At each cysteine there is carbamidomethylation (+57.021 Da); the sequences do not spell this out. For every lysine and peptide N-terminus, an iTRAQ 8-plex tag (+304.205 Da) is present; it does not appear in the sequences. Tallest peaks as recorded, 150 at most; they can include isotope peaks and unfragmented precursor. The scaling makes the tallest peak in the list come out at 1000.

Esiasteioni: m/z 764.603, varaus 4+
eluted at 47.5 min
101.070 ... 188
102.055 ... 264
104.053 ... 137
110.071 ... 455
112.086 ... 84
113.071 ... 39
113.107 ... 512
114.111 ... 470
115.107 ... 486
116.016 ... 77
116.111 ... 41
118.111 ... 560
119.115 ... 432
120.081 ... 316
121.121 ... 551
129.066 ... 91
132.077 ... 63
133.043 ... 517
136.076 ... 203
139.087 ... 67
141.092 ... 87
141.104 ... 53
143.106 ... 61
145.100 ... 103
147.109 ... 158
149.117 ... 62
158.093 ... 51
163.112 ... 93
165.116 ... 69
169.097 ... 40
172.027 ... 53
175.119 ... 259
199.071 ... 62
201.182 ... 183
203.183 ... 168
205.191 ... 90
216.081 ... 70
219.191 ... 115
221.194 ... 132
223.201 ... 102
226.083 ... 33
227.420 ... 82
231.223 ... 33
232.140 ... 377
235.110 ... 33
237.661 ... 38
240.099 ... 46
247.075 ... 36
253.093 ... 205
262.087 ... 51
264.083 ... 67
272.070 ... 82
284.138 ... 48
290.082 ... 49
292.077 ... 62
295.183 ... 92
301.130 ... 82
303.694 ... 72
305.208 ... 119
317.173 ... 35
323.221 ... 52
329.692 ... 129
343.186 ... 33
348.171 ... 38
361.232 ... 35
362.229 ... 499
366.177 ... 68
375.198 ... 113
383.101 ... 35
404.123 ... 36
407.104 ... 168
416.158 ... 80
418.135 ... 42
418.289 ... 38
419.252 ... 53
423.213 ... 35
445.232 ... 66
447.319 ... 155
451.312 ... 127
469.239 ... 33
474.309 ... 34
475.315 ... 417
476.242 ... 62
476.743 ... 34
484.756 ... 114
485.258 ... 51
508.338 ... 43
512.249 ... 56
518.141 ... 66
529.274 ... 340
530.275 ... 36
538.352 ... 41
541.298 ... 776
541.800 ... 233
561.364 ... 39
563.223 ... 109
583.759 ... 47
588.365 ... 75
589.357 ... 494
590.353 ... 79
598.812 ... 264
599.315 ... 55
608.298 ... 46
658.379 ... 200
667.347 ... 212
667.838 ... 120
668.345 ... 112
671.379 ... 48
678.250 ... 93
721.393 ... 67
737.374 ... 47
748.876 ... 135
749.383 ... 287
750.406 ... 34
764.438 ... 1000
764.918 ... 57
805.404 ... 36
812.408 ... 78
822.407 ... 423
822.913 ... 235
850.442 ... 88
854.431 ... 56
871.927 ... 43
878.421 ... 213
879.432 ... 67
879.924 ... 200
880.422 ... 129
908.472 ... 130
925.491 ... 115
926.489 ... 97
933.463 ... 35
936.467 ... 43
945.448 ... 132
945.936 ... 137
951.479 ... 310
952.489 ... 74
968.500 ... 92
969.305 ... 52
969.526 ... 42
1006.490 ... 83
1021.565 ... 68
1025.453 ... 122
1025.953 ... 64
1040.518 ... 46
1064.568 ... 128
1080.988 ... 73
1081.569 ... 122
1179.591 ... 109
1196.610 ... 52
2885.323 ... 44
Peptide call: GLNCEQCMDFYHDLPWRPAEGR
Confidence: 0.99
PTMs: only the fixed ones; Share of listed intensity explained: 68%; Bonds covered: 18 of 21; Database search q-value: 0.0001; Observed mass: 3054.383 Da; Order not shown by the fragments: P15-W16, P18-E20
What each peak is:
541.298: y_9²⁺
118.111: reporter ion
121.121: reporter ion
133.043: C(cam) immonium
113.107: reporter ion
362.229: b_1
589.357: b_3
115.107: reporter ion
114.111: reporter ion
110.071: H immonium
119.115: reporter ion
822.407: y_13²⁺
475.315: b_2
232.140: y_2
529.274: y_5
951.479: y_8-NH3
749.383: b_4
598.812: y_10²⁺
102.055: E immonium
175.119: y_1
822.913: y_13²⁺+i
541.800: y_9²⁺+i
878.421: b_5
667.347: y_11²⁺
253.093: int. HD
136.076: Y immonium
879.924: y_14²⁺
101.070: Q immonium
407.104: int. CMD
447.319: a_2
104.053: M immonium
748.876: y_12²⁺
945.448: y_15²⁺
880.422: y_14²⁺+i
1064.568: y_9-NH3
1081.569: y_9
1025.453: y_16²⁺
484.756: y_8²⁺
1179.591: y_10-NH3
563.223: int. DFYH
968.500: y_8
850.442: a_5
112.086: R-NH3 immonium
1006.490: b_6
272.070: int. CE-H2O
301.130: int. YH
416.158: int. YHD
952.489: y_8-NH3+i
1080.988: y_17-NH3²⁺
366.177: int. HDL
879.432: b_5+i
721.393: a_4
264.083: int. CM-CO
445.232: y_11³⁺
1025.953: y_16²⁺+i
476.242: y_8-NH3²⁺
292.077: int. CM
512.249: y_5-NH3
854.431: y_7-NH3
599.315: y_10²⁺+i
141.104: int. PA-CO
1196.610: y_10
485.258: y_8²⁺+i
158.093: y_1-NH3
262.087: int. CE-CO
290.082: int. CE
284.138: int. PW
737.374: int. PWRPAE
116.111: reporter ion
169.097: int. PA
561.364: a_3
247.075: int. MD
530.275: y_5+i
404.123: int. NCE
476.743: y_8-NH3²⁺+i
343.186: y_6²⁺

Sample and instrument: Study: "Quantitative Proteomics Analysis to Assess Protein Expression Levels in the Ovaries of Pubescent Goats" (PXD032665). The sample was obtained from Capra hircus. Experimental condition: strain: Anhui white goat; material: ovary; itraq mix: prepubertal and pubertal ovaries. Peptides were generated by digestion with trypsin. The peptides were measured on Q Exactive HF.